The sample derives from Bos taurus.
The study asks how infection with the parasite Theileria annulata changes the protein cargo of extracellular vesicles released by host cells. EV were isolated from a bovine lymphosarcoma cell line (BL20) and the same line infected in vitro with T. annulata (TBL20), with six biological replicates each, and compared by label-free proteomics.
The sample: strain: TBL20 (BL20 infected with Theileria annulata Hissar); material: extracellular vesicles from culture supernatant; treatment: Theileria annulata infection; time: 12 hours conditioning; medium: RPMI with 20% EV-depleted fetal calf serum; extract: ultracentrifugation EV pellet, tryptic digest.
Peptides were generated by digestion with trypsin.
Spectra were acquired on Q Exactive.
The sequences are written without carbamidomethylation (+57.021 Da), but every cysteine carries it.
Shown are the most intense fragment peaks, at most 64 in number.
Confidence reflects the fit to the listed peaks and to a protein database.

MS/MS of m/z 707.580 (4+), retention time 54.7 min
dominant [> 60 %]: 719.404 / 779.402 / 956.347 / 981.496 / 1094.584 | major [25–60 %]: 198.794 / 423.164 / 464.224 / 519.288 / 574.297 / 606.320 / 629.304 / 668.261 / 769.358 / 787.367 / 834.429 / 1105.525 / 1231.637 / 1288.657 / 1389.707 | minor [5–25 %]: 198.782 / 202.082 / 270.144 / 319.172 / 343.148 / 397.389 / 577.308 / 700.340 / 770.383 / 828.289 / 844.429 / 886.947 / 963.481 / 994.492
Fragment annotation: {"y3+": 319.172, "y5+": 519.288, "y6+": 606.320, "y7+": 719.404, "y8+": 834.429, "y9+": 981.496, "y10+": 1094.584, "y11+": 1231.637, "y12+": 1288.657, "y13+": 1389.707, "y15++": 779.402, "y17++": 886.947, "b2+": 202.082, "b6+": 668.261, "b7+": 828.289, "b8+": 956.347, "y9-H2O+": 963.481, "internal-PAT": 270.144, "internal-PATGH": 464.224, "internal-PATGHL": 577.308}
Best candidate: SNVHDDCQVTNPATGHLFDLSSLSGR (confident, 99%)
Molecular formula: C117H183N37O43S; Cleavages seen: 16 of 25; From protein: Cation-independent mannose-6-phosphate receptor (IGF2R, P08169); Location: 1519-1544; Species: Bos taurus; Neutral mass: 2826.291 Da
Likely also present: HTFSGVASVESSSGEAFHVGK, 3+, precursor 707.34. Ions: b6+ 629.304, b7+ 700.340, b8+ 787.367, y8+ 844.429, y11+ 1105.525